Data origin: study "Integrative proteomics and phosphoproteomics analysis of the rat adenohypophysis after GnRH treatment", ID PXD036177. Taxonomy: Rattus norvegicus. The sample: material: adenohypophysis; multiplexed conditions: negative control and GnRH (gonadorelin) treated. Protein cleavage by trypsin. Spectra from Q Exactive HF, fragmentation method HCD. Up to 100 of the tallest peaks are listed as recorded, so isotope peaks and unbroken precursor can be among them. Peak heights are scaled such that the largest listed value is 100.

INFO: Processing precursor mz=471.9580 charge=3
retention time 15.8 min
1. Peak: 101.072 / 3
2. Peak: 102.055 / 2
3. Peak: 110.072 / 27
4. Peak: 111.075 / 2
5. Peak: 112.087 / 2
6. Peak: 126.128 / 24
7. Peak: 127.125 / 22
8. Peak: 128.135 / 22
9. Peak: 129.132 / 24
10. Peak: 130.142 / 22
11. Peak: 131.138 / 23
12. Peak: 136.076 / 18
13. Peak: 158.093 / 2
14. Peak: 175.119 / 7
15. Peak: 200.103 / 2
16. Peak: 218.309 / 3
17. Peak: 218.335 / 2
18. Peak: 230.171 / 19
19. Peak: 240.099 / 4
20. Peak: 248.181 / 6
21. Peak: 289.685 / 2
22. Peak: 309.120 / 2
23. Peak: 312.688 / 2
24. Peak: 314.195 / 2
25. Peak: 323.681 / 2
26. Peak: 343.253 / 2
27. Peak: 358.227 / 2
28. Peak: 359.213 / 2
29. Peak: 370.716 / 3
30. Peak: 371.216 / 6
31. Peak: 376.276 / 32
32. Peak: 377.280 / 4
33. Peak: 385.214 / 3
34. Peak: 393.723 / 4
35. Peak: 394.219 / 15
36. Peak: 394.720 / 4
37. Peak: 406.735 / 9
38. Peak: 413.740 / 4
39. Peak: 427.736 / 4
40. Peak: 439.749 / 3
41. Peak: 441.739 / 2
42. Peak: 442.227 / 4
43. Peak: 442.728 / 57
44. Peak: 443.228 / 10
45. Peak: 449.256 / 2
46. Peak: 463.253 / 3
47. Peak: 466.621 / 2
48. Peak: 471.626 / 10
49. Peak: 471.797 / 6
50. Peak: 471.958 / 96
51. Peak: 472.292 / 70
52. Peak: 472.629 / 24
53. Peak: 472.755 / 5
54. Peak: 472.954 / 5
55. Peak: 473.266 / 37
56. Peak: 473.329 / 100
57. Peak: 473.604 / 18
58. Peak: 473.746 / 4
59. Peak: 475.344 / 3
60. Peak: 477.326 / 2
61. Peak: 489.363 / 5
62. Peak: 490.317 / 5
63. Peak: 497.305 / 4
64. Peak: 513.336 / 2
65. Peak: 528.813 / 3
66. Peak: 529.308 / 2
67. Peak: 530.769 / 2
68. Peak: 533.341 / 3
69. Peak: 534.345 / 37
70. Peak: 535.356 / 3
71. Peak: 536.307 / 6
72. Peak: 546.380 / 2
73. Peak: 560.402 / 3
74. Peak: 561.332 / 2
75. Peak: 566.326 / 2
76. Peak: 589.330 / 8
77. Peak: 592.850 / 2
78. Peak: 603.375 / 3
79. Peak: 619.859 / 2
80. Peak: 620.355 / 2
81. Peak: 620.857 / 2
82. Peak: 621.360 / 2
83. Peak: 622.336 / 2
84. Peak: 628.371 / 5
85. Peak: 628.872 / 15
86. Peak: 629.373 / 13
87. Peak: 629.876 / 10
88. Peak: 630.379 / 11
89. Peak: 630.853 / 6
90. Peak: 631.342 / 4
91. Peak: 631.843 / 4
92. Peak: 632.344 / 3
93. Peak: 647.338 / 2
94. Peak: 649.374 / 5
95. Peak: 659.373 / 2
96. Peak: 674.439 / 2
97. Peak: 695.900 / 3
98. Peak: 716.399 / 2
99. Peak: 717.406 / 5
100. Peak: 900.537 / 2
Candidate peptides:
  [+229.1629]-QRPENALK[+229.1629] [medium]
Explained peaks: 471.958 p^3 | 472.292 p^3 iso1 | 376.276 y1 | 472.629 p^3 iso2 | 126.128 reporter | 129.132 reporter | 131.138 reporter | 130.142 reporter | 127.125 reporter | 128.135 reporter | 230.171 cleaved tag | 489.363 y2 | 497.305 b2-17 | 427.736 b5^2 | 377.280 y1 iso1 | 463.253 b6^2 | 528.813 y7^2 | 101.072 immonium Q | 370.716 b4^2 | 560.402 y3 | 358.227 b1 | 900.537 y6 | 674.439 y4 | 112.087 immonium R-17 | 102.055 immonium E